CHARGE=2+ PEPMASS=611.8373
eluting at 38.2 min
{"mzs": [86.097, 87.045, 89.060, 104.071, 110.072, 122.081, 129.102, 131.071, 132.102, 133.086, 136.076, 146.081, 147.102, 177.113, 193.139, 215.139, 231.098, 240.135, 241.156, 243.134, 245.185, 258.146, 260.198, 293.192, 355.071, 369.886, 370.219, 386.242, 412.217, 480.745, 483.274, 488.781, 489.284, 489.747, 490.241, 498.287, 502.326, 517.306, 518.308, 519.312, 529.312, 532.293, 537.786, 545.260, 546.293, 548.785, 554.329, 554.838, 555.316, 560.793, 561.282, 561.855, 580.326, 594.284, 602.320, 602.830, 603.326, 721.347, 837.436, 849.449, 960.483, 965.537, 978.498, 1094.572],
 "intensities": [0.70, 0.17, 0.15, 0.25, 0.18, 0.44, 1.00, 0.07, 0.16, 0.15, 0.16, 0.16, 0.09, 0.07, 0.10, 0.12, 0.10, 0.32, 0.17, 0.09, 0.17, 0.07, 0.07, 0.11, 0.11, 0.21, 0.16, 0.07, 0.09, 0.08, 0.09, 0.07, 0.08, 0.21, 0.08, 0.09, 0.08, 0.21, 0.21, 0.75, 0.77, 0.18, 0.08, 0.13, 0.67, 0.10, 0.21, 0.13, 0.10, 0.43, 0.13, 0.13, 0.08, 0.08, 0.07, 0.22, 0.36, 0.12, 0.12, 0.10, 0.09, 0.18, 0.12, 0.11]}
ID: KEKGYDKELL
Match probability: 99%
PTMs: none; Molecular formula: C55H91N13O18; Calculated monoisotopic mass: 1221.6605 Da; Share of listed intensity explained: 35%; Protein match: 5'-nucleotidase domain-containing protein 1 (NT5DC1, Q5TFE4); Taxon: Homo sapiens
Annotation: imm(L/I) at 86.097, y1 at 132.102, imm(Y) at 136.076, b2-H2O at 240.135, y2 at 245.185, b2 at 258.146, b3 at 386.242, b8-H2O++ at 480.745, y8++ at 483.274, b8++ at 489.747, y4 at 502.326, b9-NH3++ at 537.786, b9++ at 546.293, precursor-H2O++ at 602.830, precursor-NH3++ at 603.326, b6 at 721.347, y7 at 837.436, b7 at 849.449, b8-H2O at 960.483, y8 at 965.537, b8 at 978.498, y9 at 1094.572

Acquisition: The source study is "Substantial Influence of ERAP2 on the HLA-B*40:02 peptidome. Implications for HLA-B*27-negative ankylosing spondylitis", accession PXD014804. Organism(s): Homo sapiens. Conditions of this sample: strain: HMy2.C1R transfected with HLA-B*40:02; material: B lymphoblastoid cells; extract: HLA class I-bound peptides (W6/32 immunoaffinity, acid elution). No protease was used to prepare these peptides. Setup: Q Exactive, HCD.